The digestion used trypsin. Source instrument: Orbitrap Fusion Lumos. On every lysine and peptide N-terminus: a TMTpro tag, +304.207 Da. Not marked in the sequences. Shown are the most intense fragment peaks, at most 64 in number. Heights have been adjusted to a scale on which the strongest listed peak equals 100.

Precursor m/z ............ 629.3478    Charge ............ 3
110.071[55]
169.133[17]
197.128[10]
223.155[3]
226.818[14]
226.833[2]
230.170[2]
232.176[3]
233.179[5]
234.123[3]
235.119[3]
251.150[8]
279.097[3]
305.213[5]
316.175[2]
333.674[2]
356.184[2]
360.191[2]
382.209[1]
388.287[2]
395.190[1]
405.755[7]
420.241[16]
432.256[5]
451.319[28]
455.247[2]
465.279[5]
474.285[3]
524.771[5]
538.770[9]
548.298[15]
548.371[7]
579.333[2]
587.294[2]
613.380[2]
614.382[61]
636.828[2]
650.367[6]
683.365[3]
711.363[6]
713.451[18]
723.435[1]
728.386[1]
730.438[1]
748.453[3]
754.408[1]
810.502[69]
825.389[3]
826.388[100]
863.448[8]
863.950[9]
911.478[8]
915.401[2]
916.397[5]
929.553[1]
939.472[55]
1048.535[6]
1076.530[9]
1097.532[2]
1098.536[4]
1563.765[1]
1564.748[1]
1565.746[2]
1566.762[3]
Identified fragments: y1 +K = 451.319; y2 +Y = 614.382; y3 +V = 713.451; y4 +P = 810.502; y4 2+ = 405.755; y5 2+ +H = 474.285; b1 +D = 420.241; b2 +Q = 548.298; b3 +Y = 711.363; b4 +D = 826.388; b5 +L = 939.472; b6 +H = 1076.530; b6 2+ = 538.770; b7 2+ +P = 587.294; b8 2+ +V = 636.828; y7-H2O 2+ = 579.333; a3 = 683.365; a5 = 911.478; a6 = 1048.535; int PV-CO = 169.133; int PV = 197.128; int LH-CO = 223.155; int HP = 235.119; int LH = 251.150; int YD = 279.097; int PVY = 360.191; immonium H = 110.071; intact tag = 305.213
Putative peptide: DQYDLHPVYK (99%)
Molecular formula: C75[13C]14H134N16[15N]4O24; Calculated monoisotopic mass: 1885.0231 Da; Error: -0.8 ppm; Intensity explained: 81%; Bonds covered: 9 of 9; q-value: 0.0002